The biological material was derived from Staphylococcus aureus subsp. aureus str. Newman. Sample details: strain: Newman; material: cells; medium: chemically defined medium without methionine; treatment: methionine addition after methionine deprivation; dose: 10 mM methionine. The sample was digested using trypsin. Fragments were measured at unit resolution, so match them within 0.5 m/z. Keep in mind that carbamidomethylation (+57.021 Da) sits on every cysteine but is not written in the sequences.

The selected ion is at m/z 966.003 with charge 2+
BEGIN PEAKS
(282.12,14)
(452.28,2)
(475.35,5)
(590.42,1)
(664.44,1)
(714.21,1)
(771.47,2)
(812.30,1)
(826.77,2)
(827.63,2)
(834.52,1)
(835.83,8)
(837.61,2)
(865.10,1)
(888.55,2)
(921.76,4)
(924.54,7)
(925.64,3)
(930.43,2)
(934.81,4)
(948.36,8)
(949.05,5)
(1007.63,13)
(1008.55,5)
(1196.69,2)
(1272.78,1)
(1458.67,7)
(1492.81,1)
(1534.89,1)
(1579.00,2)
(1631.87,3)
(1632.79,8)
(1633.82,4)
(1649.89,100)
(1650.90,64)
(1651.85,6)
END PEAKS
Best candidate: AVR(+10)DVLNNDK(+8)EVYDPR(+10), fairly high
Modified residues: a heavy SILAC label on R3, a heavy SILAC label on K10 and a heavy SILAC label on R16
Calculated monoisotopic mass: 1929.9903 Da
Share of listed intensity explained: 79%
Bonds covered: 6 of 15
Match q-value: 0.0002
Protein match: Fructose-bisphosphate aldolase (fba, P67477)
Residues: 243-258
Stretches of unproven order: A1-D4, V5-L6, N7-D9, K10-E11, V12-Y13, P15-R16
What each peak is:
BEGIN PEAKS
(282.12,14) y2
(452.28,2) b4
(475.35,5) ?
(590.42,1) ?
(664.44,1) b6
(714.21,1) ?
(771.47,2) y6-NH3
(812.30,1) ?
(826.77,2) ?
(827.63,2) ?
(834.52,1) ?
(835.83,8) ?
(837.61,2) ?
(865.10,1) ?
(888.55,2) ?
(921.76,4) y15-H2O++
(924.54,7) y7
(925.64,3) y7 isotope
(930.43,2) ?
(934.81,4) ?
(948.36,8) ?
(949.05,5) ?
(1007.63,13) b9
(1008.55,5) b9 isotope
(1196.69,2) ?
(1272.78,1) b11
(1458.67,7) ?
(1492.81,1) ?
(1534.89,1) b13
(1579.00,2) ?
(1631.87,3) b14-H2O
(1632.79,8) b14-NH3
(1633.82,4) b14-NH3 isotope
(1649.89,100) b14
(1650.90,64) b14 isotope
(1651.85,6) ?
END PEAKS